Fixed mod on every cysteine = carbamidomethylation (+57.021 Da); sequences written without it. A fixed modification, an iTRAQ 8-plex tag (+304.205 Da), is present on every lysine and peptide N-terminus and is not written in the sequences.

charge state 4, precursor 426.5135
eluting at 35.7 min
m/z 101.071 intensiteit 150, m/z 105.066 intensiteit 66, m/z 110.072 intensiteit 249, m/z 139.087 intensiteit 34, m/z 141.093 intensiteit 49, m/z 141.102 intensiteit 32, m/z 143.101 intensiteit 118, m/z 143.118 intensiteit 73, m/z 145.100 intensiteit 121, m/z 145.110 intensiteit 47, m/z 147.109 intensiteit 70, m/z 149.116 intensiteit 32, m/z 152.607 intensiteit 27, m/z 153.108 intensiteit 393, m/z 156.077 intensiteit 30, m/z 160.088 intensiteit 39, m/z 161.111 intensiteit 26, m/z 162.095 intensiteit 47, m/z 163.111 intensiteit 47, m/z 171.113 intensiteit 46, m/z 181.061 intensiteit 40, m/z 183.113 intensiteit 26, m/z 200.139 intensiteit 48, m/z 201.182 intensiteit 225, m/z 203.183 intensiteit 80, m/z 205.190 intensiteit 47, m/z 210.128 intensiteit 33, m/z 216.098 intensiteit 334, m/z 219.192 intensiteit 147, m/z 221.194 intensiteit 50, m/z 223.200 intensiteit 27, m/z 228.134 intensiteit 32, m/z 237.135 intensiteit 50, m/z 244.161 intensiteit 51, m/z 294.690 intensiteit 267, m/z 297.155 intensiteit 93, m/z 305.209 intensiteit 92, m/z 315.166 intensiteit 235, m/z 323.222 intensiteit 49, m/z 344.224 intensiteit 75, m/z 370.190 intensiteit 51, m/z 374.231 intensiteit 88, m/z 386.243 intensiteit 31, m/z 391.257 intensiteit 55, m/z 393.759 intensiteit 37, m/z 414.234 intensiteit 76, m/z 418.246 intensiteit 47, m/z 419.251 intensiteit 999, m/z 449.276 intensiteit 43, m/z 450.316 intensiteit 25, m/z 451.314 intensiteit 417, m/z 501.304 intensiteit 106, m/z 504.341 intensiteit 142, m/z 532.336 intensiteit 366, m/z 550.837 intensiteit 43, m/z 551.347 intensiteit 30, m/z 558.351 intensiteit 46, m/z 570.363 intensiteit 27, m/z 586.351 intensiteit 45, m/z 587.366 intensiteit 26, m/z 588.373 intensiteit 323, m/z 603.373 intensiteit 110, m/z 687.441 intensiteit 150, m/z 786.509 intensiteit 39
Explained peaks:
imm(Q) 101.071
imm(H) 110.072
internal AV-28 143.118
internal AV 171.113
internal QV-28 200.139
internal SQ 216.098
internal QV 228.134
internal VH 237.135
y2^2 294.690
internal VSQ-18 297.155
cleaved tag 305.209
internal VSQ 315.166
y3^2 344.224
a1 391.257
y4^2 393.759
internal VSQV 414.234
b1 419.251
y5-17^2 449.276
y1 451.314
y6^2 501.304
a2 504.341
b2 532.336
y7^2 550.837
y2-18 570.363
y8^2 586.351
y2 588.373
b3 603.373
y3 687.441
y4 786.509
Suggested sequence: NLAVSQVVHK (secure, 99%)
Cleavages seen: 8 of 9
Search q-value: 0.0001
Protein: Alpha-1-antichymotrypsin (SERPINA3, P01011)
Organism: Homo sapiens
Observed mass: 1702.025 Da
Stretches of unproven order: S5-Q6

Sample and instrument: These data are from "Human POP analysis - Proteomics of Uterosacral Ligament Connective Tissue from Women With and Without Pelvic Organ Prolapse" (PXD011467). Species of origin: Homo sapiens. The sample: material: uterosacral ligament connective tissue. For digestion, trypsin was used. Instrument used: Q Exactive.